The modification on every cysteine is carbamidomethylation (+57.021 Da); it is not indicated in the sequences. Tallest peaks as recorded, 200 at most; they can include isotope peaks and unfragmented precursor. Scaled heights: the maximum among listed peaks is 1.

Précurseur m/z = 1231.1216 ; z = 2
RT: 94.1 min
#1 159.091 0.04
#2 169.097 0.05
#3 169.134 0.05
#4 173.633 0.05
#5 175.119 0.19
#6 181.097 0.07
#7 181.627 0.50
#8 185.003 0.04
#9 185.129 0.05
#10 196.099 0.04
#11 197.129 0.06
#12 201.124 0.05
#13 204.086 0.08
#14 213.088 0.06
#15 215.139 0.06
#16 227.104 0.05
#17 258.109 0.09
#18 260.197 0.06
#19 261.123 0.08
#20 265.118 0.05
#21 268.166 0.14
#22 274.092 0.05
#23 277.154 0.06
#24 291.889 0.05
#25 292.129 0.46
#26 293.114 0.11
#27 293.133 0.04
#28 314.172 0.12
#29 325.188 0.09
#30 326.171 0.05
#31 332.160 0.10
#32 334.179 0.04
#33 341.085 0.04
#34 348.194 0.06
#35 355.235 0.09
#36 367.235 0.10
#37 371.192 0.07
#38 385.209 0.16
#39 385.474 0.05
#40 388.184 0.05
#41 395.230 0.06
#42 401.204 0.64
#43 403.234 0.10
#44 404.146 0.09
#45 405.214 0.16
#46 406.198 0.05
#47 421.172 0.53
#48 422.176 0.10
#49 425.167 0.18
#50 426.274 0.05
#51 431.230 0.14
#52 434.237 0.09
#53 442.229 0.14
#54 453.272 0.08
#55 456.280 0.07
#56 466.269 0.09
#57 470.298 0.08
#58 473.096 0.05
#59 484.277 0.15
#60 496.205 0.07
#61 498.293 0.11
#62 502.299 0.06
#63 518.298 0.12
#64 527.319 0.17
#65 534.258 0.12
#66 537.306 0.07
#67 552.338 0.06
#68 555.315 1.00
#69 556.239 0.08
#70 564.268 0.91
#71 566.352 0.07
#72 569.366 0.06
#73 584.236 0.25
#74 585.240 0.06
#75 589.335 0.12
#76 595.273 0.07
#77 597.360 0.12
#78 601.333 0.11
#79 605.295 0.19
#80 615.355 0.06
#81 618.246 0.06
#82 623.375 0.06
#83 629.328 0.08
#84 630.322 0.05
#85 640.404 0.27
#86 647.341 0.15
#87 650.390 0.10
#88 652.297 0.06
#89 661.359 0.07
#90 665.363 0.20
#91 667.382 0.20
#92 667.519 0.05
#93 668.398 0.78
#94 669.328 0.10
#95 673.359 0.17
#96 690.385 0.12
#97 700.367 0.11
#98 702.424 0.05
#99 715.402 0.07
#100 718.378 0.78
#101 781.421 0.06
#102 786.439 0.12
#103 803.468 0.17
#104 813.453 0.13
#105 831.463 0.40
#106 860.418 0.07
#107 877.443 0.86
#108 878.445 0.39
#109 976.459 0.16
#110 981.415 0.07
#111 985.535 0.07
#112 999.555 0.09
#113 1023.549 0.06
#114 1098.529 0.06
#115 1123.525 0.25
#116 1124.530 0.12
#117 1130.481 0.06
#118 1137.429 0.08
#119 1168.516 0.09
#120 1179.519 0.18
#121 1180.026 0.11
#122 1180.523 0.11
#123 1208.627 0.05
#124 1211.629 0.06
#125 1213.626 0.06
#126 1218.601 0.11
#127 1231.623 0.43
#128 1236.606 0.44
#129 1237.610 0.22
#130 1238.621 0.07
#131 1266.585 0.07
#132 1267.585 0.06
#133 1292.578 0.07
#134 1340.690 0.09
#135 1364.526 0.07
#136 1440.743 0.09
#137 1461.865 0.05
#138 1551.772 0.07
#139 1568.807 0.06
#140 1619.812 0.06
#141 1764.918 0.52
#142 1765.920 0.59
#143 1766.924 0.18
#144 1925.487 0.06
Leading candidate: YQEYIPVQTGASTELNPFYLK (90%)
Calculated mass: 2460.2213 Da | Error: +3.0 ppm | Explained intensity: 17% | Backbone bonds with an ion: 11 of 20 | Precursor neutral mass: 2460.229 Da
Peak assignments: 260.197 = y2; 667.382 = y5; 781.421 = y6; 1023.549 = y8; 1211.629 = y10; 1440.743 = y13; 1568.807 = y14; 1764.918 = y16; 292.129 = b2; 421.172 = b3; 584.236 = b4; 1551.772 = y14-NH3; 404.146 = b3-NH3; 556.239 = a4; 293.133 = b2 iso1; 422.176 = b3 iso1; 585.240 = b4 iso1; 1765.920 = y16 iso1; 1766.924 = y16 iso2

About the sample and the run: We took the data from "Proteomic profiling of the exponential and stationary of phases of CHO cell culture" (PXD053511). Derived from Cricetulus griseus. Sample details: strain: CHO-K1GS (non-antibody producing); material: cell pellet; medium: CD FortiCHO with 4 mM L-glutamine; treatment: cycloheximide before harvest; dose: 100 µg/ml for 5 min; time: 96 h (exponential phase). Proteolysis was carried out with trypsin. Measured on Orbitrap Eclipse (HCD).